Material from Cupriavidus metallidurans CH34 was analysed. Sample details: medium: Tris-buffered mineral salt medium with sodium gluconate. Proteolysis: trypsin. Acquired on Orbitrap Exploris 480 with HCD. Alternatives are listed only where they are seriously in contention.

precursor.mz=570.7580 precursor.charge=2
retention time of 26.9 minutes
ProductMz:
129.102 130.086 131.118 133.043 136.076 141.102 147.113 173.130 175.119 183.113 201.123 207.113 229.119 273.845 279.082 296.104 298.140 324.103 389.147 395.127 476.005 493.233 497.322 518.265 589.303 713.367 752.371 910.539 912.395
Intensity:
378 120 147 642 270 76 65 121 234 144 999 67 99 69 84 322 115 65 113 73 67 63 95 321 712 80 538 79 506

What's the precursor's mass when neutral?
Mass (neutral) 1139.501 Da, computed as (m/z − 1.00728) × 2.

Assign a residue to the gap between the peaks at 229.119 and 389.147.
Difference 160.028, in line with cysteine (C) with carbamidomethylation (residue mass 160.031).

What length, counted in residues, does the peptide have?
9 amino acid residues.

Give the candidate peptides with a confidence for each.
DIC(cam)YATQNR
Match probability: 99%
Other possibilities: none found

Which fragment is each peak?
133.043: C(cam) immonium
136.076: Y immonium
175.119: y1
201.123: a2
229.119: b2
296.104: C(cam)Y-CO internal
324.103: C(cam)Y internal
389.147: b3
518.265: y4
589.303: y5
752.371: y6
912.395: y7

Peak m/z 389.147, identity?
It is b3 at m/z 389.147: the first 3 residues (DIC), charge 1+.

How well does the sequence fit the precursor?
The theoretical value, m/z 570.7588, yields a relative error of -1.3 ppm.

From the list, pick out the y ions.
y1, y4, y5, y6 and y7.

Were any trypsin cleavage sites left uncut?
No.